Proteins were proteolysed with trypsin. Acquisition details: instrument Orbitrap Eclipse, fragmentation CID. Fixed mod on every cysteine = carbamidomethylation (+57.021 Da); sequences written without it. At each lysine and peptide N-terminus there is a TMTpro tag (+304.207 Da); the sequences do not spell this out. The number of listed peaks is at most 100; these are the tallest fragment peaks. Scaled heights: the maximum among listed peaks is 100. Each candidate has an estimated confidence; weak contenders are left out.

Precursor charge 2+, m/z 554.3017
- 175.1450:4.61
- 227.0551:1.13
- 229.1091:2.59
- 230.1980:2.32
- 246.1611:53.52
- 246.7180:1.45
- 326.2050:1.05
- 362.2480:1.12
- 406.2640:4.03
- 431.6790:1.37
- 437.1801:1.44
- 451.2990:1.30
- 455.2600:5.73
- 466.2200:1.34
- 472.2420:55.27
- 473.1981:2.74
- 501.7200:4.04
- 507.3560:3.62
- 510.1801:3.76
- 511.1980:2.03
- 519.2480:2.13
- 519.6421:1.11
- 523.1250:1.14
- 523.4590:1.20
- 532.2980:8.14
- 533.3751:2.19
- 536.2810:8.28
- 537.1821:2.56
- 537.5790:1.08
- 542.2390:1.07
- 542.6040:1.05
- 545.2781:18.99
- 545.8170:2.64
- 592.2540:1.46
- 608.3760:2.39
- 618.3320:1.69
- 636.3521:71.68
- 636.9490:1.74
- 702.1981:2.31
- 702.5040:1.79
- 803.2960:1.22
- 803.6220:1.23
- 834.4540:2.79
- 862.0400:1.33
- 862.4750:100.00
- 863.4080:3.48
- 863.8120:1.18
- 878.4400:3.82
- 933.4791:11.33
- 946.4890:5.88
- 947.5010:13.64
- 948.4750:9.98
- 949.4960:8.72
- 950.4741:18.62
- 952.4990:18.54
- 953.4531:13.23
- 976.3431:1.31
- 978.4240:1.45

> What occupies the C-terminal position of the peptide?
The residue is arginine (R).

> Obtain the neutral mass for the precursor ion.
1106.589 Da, the result of (m/z minus 1.00728) times 2.

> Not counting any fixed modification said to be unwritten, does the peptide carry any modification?
No modification to report.

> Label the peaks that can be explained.
246.1611: y2
406.2640: b1
472.2420: y4
545.2781: parent-H2O 2+
608.3760: a3
618.3320: b3-H2O
636.3521: b3
834.4540: a5
862.4750: b5
933.4791: b6

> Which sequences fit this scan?
TTEPEAR, good

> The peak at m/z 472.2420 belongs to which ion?
Peak m/z 472.2420 -> y4: the last 4 residues (PEAR), charge 1+.

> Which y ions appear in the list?
y2 and y4.

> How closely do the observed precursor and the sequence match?
The calculated m/z comes out at 554.3019, for an error of -0.4 ppm.